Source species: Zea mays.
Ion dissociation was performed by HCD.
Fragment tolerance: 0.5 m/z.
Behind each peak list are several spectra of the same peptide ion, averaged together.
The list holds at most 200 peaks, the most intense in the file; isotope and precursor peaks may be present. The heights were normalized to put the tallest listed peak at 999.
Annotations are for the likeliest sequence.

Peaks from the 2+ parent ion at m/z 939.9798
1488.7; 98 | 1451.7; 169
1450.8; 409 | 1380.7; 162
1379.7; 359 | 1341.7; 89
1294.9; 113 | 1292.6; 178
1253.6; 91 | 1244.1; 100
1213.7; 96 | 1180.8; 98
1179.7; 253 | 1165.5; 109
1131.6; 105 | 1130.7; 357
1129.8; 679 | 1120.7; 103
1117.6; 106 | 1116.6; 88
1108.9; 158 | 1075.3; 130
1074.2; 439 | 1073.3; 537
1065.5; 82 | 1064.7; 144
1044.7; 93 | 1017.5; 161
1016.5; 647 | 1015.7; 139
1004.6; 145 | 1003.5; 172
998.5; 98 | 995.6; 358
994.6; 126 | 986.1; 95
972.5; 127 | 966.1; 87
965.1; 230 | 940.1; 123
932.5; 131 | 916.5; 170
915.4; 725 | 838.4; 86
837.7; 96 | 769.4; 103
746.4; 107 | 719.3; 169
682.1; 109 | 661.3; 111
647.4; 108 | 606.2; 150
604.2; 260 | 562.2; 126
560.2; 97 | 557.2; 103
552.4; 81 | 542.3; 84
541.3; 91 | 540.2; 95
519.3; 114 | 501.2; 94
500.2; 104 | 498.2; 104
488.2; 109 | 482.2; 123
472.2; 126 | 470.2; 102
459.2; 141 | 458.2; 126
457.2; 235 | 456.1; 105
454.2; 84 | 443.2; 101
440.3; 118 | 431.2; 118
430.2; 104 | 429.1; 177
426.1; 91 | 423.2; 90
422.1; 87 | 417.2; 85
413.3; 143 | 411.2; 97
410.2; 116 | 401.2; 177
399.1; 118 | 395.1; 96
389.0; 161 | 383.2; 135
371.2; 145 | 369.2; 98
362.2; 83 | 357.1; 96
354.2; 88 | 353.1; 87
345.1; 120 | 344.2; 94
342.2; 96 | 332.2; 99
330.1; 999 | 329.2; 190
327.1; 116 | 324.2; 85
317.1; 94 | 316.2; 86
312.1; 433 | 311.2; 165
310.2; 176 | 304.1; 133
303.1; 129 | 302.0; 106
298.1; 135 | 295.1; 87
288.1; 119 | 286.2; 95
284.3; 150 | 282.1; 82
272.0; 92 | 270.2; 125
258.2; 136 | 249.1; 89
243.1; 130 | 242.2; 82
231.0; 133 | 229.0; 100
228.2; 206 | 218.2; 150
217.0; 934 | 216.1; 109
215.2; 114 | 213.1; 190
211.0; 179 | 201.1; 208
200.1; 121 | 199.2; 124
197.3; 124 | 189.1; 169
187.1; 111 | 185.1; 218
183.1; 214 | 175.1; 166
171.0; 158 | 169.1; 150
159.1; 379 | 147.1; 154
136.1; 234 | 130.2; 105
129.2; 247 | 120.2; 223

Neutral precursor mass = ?
Evaluating 2 × (m/z − 1.00728) gives 1877.945 Da.

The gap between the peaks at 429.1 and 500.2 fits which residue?
A residue mass of 71.0, that of alanine (A), matches the observed gap of 71.1.

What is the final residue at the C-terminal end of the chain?
Lysine, i.e. K.

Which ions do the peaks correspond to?
330.1 = b3, 217.0 = b2, 915.4 = y7, 1129.8 = y9, 1016.5 = y8, 312.1 = b3-H2O, 1450.8 = y12, 1379.7 = y11, 1130.7 = y9 13C, 604.2 = y4, 457.2 = y3, 136.1 = imm. Y, 120.2 = imm. F, 1292.6 = y10, 429.1 = b4, 401.2 = a4, 310.2 = y2, 916.5 = y7 13C, 189.1 = a2, 719.3 = y5, 1451.7 = y12 13C, 1380.7 = y11 13C, 1017.5 = y8 13C, 147.1 = y1, 482.2 = b5-H2O, 500.2 = b5, 998.5 = y8-H2O

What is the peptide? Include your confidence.
SELVASYITPVDFFYK [0.99]

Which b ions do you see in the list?
b2, b3, b4 and b5.

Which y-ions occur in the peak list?
y1, y2, y3, y4, y5, y7, y8, y9, y10, y11 and y12.

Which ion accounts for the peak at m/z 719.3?
Identity of m/z 719.3: y5 - the last 5 residues (DFFYK), charge 1+.

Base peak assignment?
m/z 330.1 is identified as b3, representing the first 3 residues (SEL), charge 1+.